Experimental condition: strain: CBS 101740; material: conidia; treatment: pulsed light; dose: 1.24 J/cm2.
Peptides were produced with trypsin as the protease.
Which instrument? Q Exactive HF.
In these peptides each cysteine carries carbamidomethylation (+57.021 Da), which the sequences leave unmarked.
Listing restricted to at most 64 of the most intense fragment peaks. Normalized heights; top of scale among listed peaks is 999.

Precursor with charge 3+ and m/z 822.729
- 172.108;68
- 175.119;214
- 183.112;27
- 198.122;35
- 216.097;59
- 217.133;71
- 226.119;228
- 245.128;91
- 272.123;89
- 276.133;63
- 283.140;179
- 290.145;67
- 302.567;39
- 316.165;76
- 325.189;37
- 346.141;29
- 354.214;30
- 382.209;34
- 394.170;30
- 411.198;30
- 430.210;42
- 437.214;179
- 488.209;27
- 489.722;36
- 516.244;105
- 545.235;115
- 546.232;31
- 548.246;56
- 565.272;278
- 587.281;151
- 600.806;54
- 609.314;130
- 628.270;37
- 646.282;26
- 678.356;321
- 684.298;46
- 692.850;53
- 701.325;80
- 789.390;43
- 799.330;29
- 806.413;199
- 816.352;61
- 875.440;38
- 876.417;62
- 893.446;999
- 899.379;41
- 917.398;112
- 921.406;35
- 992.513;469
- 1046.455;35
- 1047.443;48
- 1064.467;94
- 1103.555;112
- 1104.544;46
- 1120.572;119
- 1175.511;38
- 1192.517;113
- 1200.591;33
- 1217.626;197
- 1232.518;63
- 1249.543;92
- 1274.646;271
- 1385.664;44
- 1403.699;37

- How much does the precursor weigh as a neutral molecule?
  Neutral mass = 3 × (m/z − 1.00728) = 2465.165 Da.

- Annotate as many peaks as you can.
  893.446 y7 | 992.513 y8 | 678.356 y5 | 565.272 y4 | 1274.646 y11 | 226.119 int PQ | 175.119 y1 | 806.413 y6 | 1217.626 y10 | 283.140 y4^2 | 437.214 y3 | 587.281 b6 | 609.314 y10^2 | 1120.572 y9 | 545.235 int PFAND | 1192.517 b11 | 1103.555 y9-NH3 | 917.398 b9 | 516.244 b5 | 1064.467 b10 | 1249.543 b12 | 245.128 int PF | 272.123 b3 | 701.325 b7 | 316.165 int PFA | 217.133 int PF-CO | 290.145 y2 | 1232.518 b12-NH3 | 276.133 int FQ | 876.417 y7-NH3 | 816.352 b8 | 216.097 int SQ | 548.246 y4-NH3 | 600.806 y10-NH3^2 | 692.850 y12-H2O^2 | 1047.443 b10-NH3 | 684.298 b7-NH3 | 789.390 y6-NH3 | 430.210 int PFAN | 875.440 y7-H2O | 325.189 int PQV | 198.122 int PQ-CO | 1046.455 b10-H2O | 382.209 int GPQV | 1200.591 y10-NH3 | 411.198 int QGPQ | 799.330 b8-NH3 | 646.282 int PFANDT

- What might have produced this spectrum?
  VGDPFANDTFQGPQVSQLQFDR
Assignment confidence: 99%
Close rivals: none in contention